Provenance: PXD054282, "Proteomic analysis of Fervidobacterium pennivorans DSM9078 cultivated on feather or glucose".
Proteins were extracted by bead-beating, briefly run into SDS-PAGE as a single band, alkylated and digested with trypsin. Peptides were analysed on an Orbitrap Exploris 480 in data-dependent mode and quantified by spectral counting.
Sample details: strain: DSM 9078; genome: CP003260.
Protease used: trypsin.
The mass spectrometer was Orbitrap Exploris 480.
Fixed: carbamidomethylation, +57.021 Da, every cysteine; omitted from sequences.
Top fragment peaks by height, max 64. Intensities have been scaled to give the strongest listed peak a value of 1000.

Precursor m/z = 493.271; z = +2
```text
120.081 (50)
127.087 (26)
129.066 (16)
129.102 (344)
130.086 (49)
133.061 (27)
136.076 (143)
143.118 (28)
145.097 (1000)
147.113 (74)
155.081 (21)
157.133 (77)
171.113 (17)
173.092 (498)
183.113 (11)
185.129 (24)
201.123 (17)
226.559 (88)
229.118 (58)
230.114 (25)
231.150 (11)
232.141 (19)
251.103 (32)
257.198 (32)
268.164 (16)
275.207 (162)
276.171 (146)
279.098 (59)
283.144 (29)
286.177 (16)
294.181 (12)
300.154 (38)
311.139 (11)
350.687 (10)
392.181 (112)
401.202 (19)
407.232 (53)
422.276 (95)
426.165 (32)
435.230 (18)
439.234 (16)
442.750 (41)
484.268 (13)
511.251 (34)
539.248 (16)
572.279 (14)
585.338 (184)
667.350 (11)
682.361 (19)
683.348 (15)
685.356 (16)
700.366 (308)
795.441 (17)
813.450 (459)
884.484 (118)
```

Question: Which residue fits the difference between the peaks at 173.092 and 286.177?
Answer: The match is leucine or isoleucine (L/I): gap 113.085, residue mass 113.084.

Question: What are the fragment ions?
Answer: 145.097 -> a2; 173.092 -> b2; 813.450 -> y6; 129.102 -> y1-H2O; 700.366 -> y5; 585.338 -> y4; 275.207 -> y2; 276.171 -> FK internal; 136.076 -> imm Y; 884.484 -> y7; 392.181 -> LDY internal; 422.276 -> y3; 157.133 -> AL-CO internal; 147.113 -> y1; 279.098 -> DY internal; 229.118 -> LD internal; 407.232 -> y6++; 120.081 -> imm F; 130.086 -> y1-NH3; 442.750 -> y7++; 300.154 -> ALD internal; 257.198 -> y2-H2O; 251.103 -> DY-CO internal; 426.165 -> DYF internal; 283.144 -> YF-CO internal; 185.129 -> AL internal; 155.081 -> b2-H2O; 682.361 -> y5-H2O; 401.202 -> b4; 795.441 -> y6-H2O; 201.123 -> LD-CO internal; 439.234 -> YFK internal; 539.248 -> LDYF internal; 286.177 -> b3; 268.164 -> b3-H2O; 484.268 -> precursor-H2O++; 311.139 -> YF internal; 350.687 -> y5++

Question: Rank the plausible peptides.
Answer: TALDYFKK, probability 0.99

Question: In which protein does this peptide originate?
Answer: 5'-nucleotidase/2',3'-cyclic phosphodiesterase-like hydrolase (Ferpe_0915, H9UBY3), residues 306 to 313.

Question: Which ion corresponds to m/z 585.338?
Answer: Peak m/z 585.338 -> y4: the last 4 residues (YFKK), charge 1+.